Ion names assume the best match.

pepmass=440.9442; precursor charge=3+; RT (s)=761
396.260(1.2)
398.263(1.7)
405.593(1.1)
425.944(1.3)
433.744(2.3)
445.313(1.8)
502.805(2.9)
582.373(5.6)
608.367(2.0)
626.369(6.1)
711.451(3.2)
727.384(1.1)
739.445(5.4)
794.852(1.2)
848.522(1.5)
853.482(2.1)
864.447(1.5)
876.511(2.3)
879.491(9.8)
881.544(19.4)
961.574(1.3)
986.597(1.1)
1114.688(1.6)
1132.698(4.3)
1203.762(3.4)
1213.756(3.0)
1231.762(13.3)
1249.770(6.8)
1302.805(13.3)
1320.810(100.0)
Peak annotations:
- 445.31: y4
- 502.81: b9++
- 582.37: y5
- 626.37: b6
- 711.45: a7
- 739.45: b7
- 848.52: a8
- 876.51: b8
- 986.60: b9-H2O
- 1114.69: b10-H2O
- 1132.70: b10
- 1203.76: a11
- 1213.76: b11-H2O
- 1231.76: b11
- 1320.81: p
Peptide call: ELRVAGIHKKVA
Estimated probability: 99%
Competing matches: nothing close
Elemental formula: C59H105N19O15 | Monoisotopic mass: 1319.8038 Da | Share of listed intensity explained: 70% | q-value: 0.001 | From protein: Large ribosomal subunit protein eL13 (RPL13, P26373) | Species: Homo sapiens | Precursor neutral mass: 1319.811 Da | Residues the ladder does not order: E1-G6

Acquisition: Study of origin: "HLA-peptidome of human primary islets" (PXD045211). Material from Homo sapiens was analysed. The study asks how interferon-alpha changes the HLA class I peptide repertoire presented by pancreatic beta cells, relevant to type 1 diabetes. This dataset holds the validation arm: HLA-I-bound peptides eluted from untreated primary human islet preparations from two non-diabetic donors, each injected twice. Experimental condition: material: pancreatic islets; clinical group: non-diabetic donor; treatment: none (untreated); extract: HLA class I-bound peptides (W6/32 immunoprecipitation). Digestion enzyme: none used. Tandem mass spectra were obtained on timsTOF SCP.